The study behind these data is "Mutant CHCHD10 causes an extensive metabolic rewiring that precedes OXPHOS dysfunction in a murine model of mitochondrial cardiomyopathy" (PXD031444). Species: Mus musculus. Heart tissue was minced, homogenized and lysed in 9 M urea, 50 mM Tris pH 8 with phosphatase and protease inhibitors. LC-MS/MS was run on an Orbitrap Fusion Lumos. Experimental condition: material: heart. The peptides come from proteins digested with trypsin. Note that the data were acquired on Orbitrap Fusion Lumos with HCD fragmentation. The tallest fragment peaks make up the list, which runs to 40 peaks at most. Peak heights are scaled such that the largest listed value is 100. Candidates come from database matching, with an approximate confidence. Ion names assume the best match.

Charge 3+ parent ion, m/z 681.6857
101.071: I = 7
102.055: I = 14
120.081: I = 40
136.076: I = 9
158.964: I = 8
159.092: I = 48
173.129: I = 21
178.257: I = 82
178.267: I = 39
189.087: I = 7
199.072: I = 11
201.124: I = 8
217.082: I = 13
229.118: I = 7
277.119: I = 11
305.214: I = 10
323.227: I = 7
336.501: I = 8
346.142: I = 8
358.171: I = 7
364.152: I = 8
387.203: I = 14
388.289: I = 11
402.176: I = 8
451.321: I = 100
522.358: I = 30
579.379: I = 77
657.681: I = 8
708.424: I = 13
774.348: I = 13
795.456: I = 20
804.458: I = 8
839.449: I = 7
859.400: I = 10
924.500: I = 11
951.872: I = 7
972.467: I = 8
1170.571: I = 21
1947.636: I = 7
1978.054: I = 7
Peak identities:
y1+	451.321
y2+	522.358
y3+	579.379
y4+	708.424
y5+	795.456
y6+	924.500
b2+	201.124
b3+	387.203
b8+	859.400
a2+	173.129
ES-CO internal	189.087
ES-H2O internal	199.072
ES internal	217.082
DL internal	229.118
FE internal	277.119
FES-H2O internal	346.142
SQAA internal	358.171
FES internal	364.152
WSQ internal	402.176
imm Q	101.071
imm E	102.055
imm F	120.081
imm W	159.092
tag ion	305.214
Proposed peptides:
1) SLWSQAADLFESEGAK(+304.21) | 99%
Mods: a TMTpro tag on K16 | Calculated monoisotopic mass: 2042.0281 Da | Precursor mass error: +3.5 ppm | Bonds covered: 9 of 15 | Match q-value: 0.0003 | Protein: Glutamyl-tRNA(Gln) amidotransferase subunit A, mitochondrial (Qrsl1, Q9CZN8) | Protein positions: 292-307 | Order not shown by the fragments: S1-L2, S4-D8, L9-F10